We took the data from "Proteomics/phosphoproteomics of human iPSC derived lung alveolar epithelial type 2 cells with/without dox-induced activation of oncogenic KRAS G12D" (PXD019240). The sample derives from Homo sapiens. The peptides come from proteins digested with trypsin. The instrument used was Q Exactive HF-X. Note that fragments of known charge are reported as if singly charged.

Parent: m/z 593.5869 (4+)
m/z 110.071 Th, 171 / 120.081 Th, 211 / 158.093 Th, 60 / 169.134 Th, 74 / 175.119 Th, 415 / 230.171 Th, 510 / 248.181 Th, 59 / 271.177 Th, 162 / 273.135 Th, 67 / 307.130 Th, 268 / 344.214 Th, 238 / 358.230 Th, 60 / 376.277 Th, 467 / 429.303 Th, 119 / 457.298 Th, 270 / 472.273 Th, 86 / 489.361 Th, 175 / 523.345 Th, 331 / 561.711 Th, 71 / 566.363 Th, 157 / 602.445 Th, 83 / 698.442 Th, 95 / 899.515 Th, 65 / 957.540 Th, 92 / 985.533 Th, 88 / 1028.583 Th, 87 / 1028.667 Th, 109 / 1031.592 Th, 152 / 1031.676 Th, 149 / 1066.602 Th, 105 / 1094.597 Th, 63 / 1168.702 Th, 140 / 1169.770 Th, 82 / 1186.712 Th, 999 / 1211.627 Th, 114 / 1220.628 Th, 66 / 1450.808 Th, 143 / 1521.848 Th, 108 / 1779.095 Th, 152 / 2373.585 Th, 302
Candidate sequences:
  [TMT6plex]-RTEEAYK[TMT6plex]NAMTELK[TMT6plex] - 90%
Calculated mass: 2370.3186 Da | Precursor error: -0.0 ppm | Matched intensity: 20% | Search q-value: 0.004 | From protein: Ceramide transfer protein (CERT1, Q9Y5P4) | Protein positions: 286-299 | Taxon: Homo sapiens | Precursor neutral mass: 2370.318 Da
Peak identities: 230.171 = whole tag, 376.277 = y1, 489.361 = y2, 1450.808 = b8, 1521.848 = b9